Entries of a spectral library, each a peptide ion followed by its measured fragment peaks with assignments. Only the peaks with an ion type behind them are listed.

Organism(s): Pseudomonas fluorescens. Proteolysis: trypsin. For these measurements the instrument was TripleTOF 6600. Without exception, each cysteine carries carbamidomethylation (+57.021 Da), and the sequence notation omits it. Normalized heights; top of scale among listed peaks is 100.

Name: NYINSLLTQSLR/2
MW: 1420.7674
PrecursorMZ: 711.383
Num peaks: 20
86.097 9 imm(L/I)
136.077 4 imm(Y)
250.119 7 a2
278.113 7 b2
391.197 6 b3
503.288 2 y4
592.268 2 b5
604.341 13 y5
687.349 2 b6-H2O
705.368 4 b6
717.428 22 y6
801.425 2 b7-NH3
818.433 3 b7
830.508 8 y7
917.543 9 y8
1031.586 66 y9
1047.548 4 b9
1127.653 2 y10-NH3
1144.672 28 y10
1421.782 100 precursor
Posterior probability: 0.90

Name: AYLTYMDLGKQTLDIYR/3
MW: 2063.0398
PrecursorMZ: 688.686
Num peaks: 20
86.096 18 imm(L/I)
136.077 19 imm(Y)
207.114 23 a2
235.107 21 b2
348.195 4 b3
451.263 5 y3
566.289 15 y4
661.366 7 y11^2
679.371 11 y5
780.426 9 y6
908.487 19 y7
915.475 89 y15^2
1036.575 4 y8
1093.595 16 y9
1206.670 5 y10
1321.726 10 y11
1452.777 7 y12
1615.824 23 y13
1698.848 4 y14-H2O
1716.871 100 y14
Posterior probability: 0.99